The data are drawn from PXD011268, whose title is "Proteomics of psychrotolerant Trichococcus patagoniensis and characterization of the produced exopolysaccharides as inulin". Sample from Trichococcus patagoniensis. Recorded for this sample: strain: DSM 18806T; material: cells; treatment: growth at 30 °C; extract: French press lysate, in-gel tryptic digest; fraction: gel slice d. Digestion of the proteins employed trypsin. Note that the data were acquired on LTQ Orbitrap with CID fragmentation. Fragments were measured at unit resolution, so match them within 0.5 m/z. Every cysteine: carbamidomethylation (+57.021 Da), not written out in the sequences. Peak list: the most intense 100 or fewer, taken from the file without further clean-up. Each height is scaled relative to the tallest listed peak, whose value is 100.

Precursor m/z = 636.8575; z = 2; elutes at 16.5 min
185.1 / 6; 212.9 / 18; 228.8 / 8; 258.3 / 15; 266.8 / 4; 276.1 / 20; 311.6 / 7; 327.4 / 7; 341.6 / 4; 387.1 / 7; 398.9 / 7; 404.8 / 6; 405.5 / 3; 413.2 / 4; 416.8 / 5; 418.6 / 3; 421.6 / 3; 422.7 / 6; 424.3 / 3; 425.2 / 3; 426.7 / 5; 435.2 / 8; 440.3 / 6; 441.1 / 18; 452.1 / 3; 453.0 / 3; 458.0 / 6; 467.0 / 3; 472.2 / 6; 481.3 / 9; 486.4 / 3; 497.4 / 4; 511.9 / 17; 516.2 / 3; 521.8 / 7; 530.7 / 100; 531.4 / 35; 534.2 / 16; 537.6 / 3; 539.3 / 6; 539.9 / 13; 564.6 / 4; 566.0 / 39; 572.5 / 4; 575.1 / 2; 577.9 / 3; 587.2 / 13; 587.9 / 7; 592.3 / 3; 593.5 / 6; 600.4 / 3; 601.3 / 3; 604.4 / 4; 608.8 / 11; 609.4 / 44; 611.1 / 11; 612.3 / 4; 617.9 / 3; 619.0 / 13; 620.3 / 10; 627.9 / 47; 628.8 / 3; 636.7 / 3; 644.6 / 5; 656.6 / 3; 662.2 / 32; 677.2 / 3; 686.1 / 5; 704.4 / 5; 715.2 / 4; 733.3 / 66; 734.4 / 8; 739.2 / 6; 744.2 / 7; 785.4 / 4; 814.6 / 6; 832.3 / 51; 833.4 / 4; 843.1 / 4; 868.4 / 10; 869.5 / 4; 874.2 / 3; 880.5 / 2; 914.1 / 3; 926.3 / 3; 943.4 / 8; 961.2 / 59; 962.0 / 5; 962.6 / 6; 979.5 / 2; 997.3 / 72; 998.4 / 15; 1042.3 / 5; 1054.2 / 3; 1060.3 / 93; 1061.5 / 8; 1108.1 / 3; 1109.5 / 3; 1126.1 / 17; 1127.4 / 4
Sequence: VIVEVAKEEEK
Match confidence: high, 99%
Other contenders: none close
Explained intensity: 59%
Backbone bonds with an ion: 9 of 10
Organism: Trichococcus patagoniensis
Precursor neutral mass: 1271.700 Da
Order not fixed by the main ion series: E10-K11
Annotated peaks: 530.7 -> y9++ | 1060.3 -> y9+ | 997.3 -> b9+ | 733.3 -> y6+ | 961.2 -> y8+ | 832.3 -> y7+ | 627.9 -> precursor-H2O++ | 662.2 -> y5+ | 276.1 -> y2+ | 441.1 -> b4+ | 212.9 -> b2+ | 534.2 -> y4+ | 998.4 -> b9+ iso1 | 587.2 -> y10++ | 539.9 -> b5+ | 611.1 -> b6+ | 868.4 -> b8+ | 481.3 -> y8++ | 943.4 -> y8-H2O+ | 734.4 -> y6+ iso1 | 739.2 -> b7+ | 1042.3 -> y9-H2O+ | 833.4 -> y7+ iso1 | 869.5 -> b8+ iso1 | 715.2 -> y6-H2O+ | 612.3 -> b6+ iso1